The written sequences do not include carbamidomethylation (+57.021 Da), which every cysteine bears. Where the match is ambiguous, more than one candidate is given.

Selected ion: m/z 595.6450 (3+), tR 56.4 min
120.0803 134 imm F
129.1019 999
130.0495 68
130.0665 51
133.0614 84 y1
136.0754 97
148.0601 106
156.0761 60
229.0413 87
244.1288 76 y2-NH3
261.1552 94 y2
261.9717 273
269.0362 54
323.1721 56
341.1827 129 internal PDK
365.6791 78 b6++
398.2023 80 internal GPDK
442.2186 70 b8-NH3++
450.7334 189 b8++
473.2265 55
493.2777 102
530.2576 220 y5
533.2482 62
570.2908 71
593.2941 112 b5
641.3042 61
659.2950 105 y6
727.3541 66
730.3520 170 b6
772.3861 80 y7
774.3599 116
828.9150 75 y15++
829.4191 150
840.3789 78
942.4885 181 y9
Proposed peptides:
  KTSEFHLGLIEGPDKN: firm, 99%
Modified residues: none
Formula: C79H125N21O26
Precursor error: +1.5 ppm
Explained intensity: 42%
Backbone bonds with an ion: 10 of 15
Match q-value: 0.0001
Source protein: Isoform 3 of Microtubule-associated protein 4 (MAP4, P27816-3)
Neutral mass: 1783.913 Da

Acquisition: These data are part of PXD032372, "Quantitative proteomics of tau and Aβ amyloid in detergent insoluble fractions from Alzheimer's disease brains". The sample was taken from Homo sapiens. The sample: material: frontal cortex; clinical group: Alzheimer's disease. Proteolytic enzyme: Lys-N. Recorded with HCD fragmentation (instrument: Orbitrap Eclipse).